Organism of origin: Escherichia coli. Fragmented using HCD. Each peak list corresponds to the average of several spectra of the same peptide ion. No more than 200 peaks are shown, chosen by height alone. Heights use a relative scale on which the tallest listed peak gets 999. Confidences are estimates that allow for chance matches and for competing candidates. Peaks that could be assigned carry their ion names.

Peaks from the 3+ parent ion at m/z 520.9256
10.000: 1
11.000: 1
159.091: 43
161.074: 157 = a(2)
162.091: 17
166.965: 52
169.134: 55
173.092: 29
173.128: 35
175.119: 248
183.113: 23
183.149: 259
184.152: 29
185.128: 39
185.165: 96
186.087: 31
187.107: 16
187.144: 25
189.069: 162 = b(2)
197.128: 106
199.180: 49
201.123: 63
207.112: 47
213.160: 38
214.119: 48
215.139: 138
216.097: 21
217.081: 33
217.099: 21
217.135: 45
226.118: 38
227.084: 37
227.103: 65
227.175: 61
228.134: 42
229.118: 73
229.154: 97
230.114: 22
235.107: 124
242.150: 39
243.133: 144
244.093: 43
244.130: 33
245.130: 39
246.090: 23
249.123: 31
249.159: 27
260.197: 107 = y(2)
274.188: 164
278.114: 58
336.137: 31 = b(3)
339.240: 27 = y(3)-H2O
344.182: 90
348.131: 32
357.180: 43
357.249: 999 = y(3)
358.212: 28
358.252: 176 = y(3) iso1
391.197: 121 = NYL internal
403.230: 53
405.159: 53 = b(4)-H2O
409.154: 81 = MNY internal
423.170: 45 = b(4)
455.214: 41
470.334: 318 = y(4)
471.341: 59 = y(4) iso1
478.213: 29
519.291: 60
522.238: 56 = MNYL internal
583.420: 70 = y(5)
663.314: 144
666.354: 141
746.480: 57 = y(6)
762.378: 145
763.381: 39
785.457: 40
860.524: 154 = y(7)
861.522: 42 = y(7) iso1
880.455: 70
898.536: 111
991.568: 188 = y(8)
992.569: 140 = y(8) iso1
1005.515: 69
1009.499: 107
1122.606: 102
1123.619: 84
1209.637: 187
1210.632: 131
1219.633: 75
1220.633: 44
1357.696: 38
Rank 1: GMFSM[Oxidation]MNYLLPLK
Estimated confidence: more likely than not, 80%
Other candidates: GMFSMM[Oxidation]NYLLPLK [less likely, 15%]
Positional isomers that this scan does not fully resolve.
From protein: Phosphoenolpyruvate carboxykinase (ATP) (pckA, P22259); Position in protein: 214-226